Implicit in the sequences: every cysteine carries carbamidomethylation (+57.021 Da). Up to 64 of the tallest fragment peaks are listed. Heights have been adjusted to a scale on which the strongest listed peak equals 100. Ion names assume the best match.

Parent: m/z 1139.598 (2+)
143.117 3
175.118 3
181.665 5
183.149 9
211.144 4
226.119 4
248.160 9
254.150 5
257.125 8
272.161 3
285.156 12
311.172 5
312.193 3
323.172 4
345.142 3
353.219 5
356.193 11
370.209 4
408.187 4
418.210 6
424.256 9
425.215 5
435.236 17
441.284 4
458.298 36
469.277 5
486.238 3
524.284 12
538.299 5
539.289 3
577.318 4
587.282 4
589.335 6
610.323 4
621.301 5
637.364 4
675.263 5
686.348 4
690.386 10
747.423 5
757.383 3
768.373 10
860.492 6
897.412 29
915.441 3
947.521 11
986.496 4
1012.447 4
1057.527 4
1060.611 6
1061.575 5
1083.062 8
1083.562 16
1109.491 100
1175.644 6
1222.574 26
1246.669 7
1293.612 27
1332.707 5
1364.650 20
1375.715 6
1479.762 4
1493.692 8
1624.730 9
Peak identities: y5 = 577.318 | y7 +GL = 747.423 | y13 = 1332.707 | y14 +F = 1479.762 | y20++ = 1083.062 | b2 +LP = 211.144 | b9-NH3 = 986.496 | a2 = 183.149 | y20++ M+1 = 1083.562
Match: LPPQYTVFGTIQADGLTTLDK - 0.90
Modifications: none; Theoretical neutral mass: 2277.1893 Da; Cleavages seen: 6 of 20; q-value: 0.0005; Species: Mycobacterium tuberculosis; Precursor neutral mass: 2277.181 Da; Order taken from the database: P3-V7, G9-D14, G15-L16, T17-K21
Apparently also in the isolation window: VGQALSVMEAAIPDEFGEPYR, 2+, precursor 1140.05. Ions: y1 = 175.118 | b3 = 285.156 | b4 = 356.193 | y3 = 435.236 | b5 = 469.277 | y5 = 621.301 | y7 = 897.412 | b11 = 1057.527 | y9 = 1109.491 | y10 = 1222.574 | y11 = 1293.612 | y12 = 1364.650 | y13 = 1493.692 | y14 = 1624.730

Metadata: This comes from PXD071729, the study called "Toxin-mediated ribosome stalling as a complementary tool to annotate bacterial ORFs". The analysed material came from Mycobacterium tuberculosis H37Rv. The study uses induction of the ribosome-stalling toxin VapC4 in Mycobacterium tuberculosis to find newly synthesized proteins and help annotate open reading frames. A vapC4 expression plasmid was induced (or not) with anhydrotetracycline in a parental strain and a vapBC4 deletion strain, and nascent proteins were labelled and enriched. Proteolytic enzyme: trypsin. The peptides were measured on Orbitrap Eclipse.